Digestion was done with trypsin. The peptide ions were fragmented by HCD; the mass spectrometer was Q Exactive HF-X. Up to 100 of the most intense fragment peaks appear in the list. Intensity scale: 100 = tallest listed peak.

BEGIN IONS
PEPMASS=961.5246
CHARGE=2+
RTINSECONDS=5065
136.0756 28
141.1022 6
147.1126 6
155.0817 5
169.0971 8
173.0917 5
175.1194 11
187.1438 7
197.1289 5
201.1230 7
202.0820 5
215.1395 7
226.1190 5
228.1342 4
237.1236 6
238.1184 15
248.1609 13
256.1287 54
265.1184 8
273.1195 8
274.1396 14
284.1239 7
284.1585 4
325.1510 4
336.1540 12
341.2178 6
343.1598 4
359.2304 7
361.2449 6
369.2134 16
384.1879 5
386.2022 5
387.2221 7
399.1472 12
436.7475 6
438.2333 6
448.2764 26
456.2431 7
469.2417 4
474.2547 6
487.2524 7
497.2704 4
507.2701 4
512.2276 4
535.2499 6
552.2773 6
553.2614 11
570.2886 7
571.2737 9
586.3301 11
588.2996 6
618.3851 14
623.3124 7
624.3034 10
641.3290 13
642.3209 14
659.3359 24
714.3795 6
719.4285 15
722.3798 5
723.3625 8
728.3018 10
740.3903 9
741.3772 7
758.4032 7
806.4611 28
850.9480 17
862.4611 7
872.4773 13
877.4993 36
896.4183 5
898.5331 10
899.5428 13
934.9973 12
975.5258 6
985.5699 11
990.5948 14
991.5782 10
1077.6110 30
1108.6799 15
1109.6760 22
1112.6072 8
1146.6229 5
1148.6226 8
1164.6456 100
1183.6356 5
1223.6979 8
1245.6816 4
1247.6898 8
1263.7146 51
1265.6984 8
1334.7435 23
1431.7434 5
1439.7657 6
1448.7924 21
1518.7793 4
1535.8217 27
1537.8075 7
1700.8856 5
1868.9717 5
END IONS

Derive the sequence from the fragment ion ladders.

The neutral mass is 1921.035 Da for the 2+ precursor at m/z 961.5246.

The y-ion series, read from the C-terminus, with a start of 19.018 (water plus a proton):
y1 147.1126: +128.0948 = K
y2 248.1609: +101.0483 = T
y3 361.2449: +113.0840 = L/I
y4 448.2764: +87.0315 = S
y6 618.3851: +170.1087 = tentatively A + V, or G + L/I, order unknown
y7 719.4285: +101.0434 = T
y8 806.4611: +87.0326 = S
y9 877.4993: +71.0382 = A
y11 1077.6110: +200.1117 = tentatively L/I + S, or T + V, order unknown
y12 1164.6456: +87.0346 = S
y13 1263.7146: +99.0690 = V
y14 1334.7435: +71.0289 = A
y15 1448.7924: +114.0489 = N
y16 1535.8217: +87.0293 = S
Going from the last y ion to the whole peptide (MH+): 386.22 = residues left unassigned

b series, reading in from the N-terminus, initial value a proton (1.007):
b2 173.0917: +172.0844 = tentatively A + T, order unknown
b3 274.1396: +101.0479 = T
b4 387.2221: +113.0825 = L/I
b5 474.2547: +87.0326 = S
b6 588.2996: +114.0449 = N
b7 659.3359: +71.0363 = A
b8 758.4032: +99.0673 = V

Sequence with mass gaps: <gap 172.0844>TLSNAVS<gap 200.1117>AST<gap 170.1087>SLTK. L = Leu or Ile.

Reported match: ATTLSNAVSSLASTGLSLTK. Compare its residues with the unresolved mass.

- AT: calculated 172.085, observed 172.0844
- SL: calculated 200.116, observed 200.1117
- GL: calculated 170.106, observed 170.1087
Calculated mass 1921.037 Da; observed 1921.035 Da.

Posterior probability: 99%
Fragment ions:
147.1126 y1
155.0817 b2-H2O
173.0917 b2
187.1438 TL-CO internal
197.1289 TL-H2O internal
201.1230 LS internal
202.0820 SN internal
215.1395 TL internal
248.1609 y2
256.1287 b3-H2O
273.1195 SNA internal
274.1396 b3
359.2304 a4
361.2449 y3
369.2134 b4-H2O
386.2022 LSNA internal
387.2221 b4
448.2764 y4
456.2431 b5-H2O
474.2547 b5
570.2886 b6-H2O
571.2737 b6-NH3
588.2996 b6
618.3851 y6
641.3290 b7-H2O
659.3359 b7
719.4285 y7
740.3903 b8-H2O
741.3772 b8-NH3
758.4032 b8
806.4611 y8
877.4993 y9
1077.6110 y11
1164.6456 y12
1263.7146 y13
1334.7435 y14
1448.7924 y15
1535.8217 y16
Another precursor seems to contribute: KGSITSVQAIYVPADDLTDPAPATTFAHLDATTVLSR (4+), giving y1 175.1194, y8 862.4611, b9 872.4773, b10 985.5699, y10 1112.6072, b11 1148.6226, y11 1183.6356, b12 1247.6898, y16 1700.8856